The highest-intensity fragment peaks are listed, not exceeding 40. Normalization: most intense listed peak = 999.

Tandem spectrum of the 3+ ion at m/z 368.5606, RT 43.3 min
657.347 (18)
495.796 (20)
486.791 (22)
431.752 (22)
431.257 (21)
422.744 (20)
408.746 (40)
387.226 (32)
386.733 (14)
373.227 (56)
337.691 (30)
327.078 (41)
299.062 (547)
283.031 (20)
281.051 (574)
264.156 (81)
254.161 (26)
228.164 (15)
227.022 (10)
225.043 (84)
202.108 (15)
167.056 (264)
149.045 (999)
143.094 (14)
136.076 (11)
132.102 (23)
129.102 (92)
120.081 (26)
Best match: RVRDFVAKL [90%]
Modified residues: none | Molecular formula: C50H86N16O12 | Monoisotopic mass: 1102.6611 Da | Mass error: -1.0 ppm | Bond coverage: 5 of 8 | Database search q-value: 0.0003 | Species: Homo sapiens | Neutral mass: 1102.660 Da
Annotated peaks:
120.08 → b2-NH3++
132.10 → y1
264.16 → b4++
337.69 → b5++
387.23 → b6++
422.74 → b7++
486.79 → b8++
657.35 → b5-NH3

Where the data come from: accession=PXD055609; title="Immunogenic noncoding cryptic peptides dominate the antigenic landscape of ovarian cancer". Species of origin: Homo sapiens. Recorded for this sample: clinical group: metastatic ovarian cancer; extract: HLA class I immunopeptidome. Enzyme: none (no digestion step). Acquisition details: instrument Orbitrap Eclipse, fragmentation HCD.